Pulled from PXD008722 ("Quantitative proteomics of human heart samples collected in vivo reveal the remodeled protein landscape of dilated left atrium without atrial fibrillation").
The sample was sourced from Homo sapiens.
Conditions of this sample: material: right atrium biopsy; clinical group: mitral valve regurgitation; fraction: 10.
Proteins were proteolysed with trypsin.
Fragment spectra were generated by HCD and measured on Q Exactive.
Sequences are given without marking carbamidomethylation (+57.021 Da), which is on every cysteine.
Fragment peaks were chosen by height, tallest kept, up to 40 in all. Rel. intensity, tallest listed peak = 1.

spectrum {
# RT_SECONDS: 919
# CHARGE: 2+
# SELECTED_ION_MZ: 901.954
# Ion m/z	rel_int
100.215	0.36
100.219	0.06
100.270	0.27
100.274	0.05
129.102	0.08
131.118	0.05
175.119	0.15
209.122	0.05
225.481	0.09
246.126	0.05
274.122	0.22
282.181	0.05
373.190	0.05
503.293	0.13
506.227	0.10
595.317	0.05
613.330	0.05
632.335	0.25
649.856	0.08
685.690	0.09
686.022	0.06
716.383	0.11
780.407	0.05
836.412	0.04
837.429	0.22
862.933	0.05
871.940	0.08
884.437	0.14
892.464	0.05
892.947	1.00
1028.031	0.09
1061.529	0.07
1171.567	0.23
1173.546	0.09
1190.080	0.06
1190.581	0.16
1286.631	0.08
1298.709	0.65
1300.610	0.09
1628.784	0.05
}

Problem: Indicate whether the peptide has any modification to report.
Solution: Negative.

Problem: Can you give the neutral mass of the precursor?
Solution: 1801.893 Da [(m/z − 1.00728) × 2].

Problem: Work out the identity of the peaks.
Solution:
- 175.119: y1
- 503.293: y4
- 595.317: b5-H2O
- 613.330: b5
- 632.335: y5
- 716.383: y12 2+
- 780.407: y13 2+
- 837.429: y14 2+
- 892.947: prec-H2O 2+
- 1061.529: y9
- 1171.567: b10
- 1173.546: y10-NH3
- 1190.581: y10
- 1286.631: y11-NH3
- 1300.610: b11
- 1628.784: b14

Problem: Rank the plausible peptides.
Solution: ENQKLEASRDELQSR
Est. probability: 0.99

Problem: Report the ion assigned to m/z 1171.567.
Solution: m/z 1171.567 is due to b10, that is, the first 10 residues (ENQKLEASRD), charge 1+.

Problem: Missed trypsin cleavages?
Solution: Total missed: 2 (after K4 and R9).